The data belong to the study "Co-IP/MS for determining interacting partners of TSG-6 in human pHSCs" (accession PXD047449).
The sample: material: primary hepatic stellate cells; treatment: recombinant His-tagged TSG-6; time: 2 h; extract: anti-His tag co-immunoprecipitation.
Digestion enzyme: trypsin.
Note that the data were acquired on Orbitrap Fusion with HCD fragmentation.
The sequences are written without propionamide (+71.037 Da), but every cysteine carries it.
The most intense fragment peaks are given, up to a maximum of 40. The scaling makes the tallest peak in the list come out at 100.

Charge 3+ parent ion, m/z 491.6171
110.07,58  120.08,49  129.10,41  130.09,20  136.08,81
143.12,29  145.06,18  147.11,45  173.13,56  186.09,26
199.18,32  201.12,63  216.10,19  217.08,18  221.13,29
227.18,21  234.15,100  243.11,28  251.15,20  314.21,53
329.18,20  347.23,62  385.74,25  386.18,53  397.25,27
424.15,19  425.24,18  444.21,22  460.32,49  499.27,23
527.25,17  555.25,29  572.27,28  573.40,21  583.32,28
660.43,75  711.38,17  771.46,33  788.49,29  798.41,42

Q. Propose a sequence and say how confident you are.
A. LSENAGIQSLLLSK
Probability correct: 0.99
Next best: none in contention

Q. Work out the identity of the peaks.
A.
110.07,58[unassigned]  120.08,49[unassigned]  129.10,41[y1-H2O]  130.09,20[y1-NH3]  136.08,81[unassigned]
143.12,29[unassigned]  145.06,18[unassigned]  147.11,45[y1]  173.13,56[a2]  186.09,26[int(NA)]
199.18,32[int(LL-CO)]  201.12,63[b2]  216.10,19[int(QS)]  217.08,18[int(SE)]  221.13,29[unassigned]
227.18,21[int(LL)]  234.15,100[y2]  243.11,28[int(NAG)]  251.15,20[unassigned]  314.21,53[int(SLL)]
329.18,20[int(IQS)]  347.23,62[y3]  385.74,25[y7-H2O++]  386.18,53[unassigned]  397.25,27[unassigned]
424.15,19[unassigned]  425.24,18[unassigned]  444.21,22[b4]  460.32,49[y4]  499.27,23[unassigned]
527.25,17[unassigned]  555.25,29[b6-NH3]  572.27,28[b6]  573.40,21[y5]  583.32,28[unassigned]
660.43,75[y6]  711.38,17[unassigned]  771.46,33[y7-NH3]  788.49,29[y7]  798.41,42[unassigned]

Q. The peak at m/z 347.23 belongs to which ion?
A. That's y3 at m/z 347.23, in other words the last 3 residues (LSK), charge 1+.

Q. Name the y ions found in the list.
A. y1, y2, y3, y4, y5, y6 and y7.